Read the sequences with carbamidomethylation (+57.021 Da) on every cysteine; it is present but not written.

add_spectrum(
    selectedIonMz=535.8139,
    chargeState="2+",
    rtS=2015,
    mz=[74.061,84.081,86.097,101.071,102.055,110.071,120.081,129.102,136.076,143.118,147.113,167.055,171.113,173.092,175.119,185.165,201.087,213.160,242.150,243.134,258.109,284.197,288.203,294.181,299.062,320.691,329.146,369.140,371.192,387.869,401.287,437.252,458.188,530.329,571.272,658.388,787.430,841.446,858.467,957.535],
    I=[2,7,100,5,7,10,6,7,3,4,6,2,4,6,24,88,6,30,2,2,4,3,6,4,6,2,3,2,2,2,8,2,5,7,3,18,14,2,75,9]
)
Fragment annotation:
ion	m/z
Imm-L/I	86.097
Imm-Q	101.071
Imm-E	102.055
internal-VA-CO	143.118
internal-VA	171.113
internal-AE-CO	173.092
y1	175.119
a2	185.165
internal-AE	201.087
b2	213.160
internal-EL	243.134
internal-EQ	258.109
b3	284.197
y2	288.203
y5-H2O²⁺	320.691
internal-AEQ	329.146
internal-QEL	371.192
y3	401.287
internal-AEQE	458.188
y4	530.329
y5	658.388
y6	787.430
y7-NH3	841.446
y7	858.467
y8	957.535
Best candidate: LVAEQELIR, probability 0.99
Molecular formula: C47H83N13O15 | Calculated monoisotopic mass: 1069.6132 Da | Precursor mass error: +0.1 ppm | Matched intensity: 87% | Bonds covered: 8 of 8 | Protein match: Plectin (PLEC, A0A8I3N0L9) | Location: 1788-1796 | Precursor neutral mass: 1069.613 Da | Order taken from the database: none

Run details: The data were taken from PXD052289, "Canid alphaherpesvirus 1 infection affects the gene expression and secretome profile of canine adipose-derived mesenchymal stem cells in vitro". The sample was obtained from Canis lupus familiaris. The study asks how infection with canid alphaherpesvirus 1 changes canine adipose-derived mesenchymal stem cells. Cells from six donor dogs were left uninfected or infected, and the proteins they secreted into serum-free medium over 48 hours were profiled by label-free LC-MS/MS. Experimental condition: material: secretome (conditioned medium) of adipose-derived mesenchymal stem cells; medium: DMEM low glucose. Digestion enzyme: trypsin. MS instrument: Q Exactive Plus.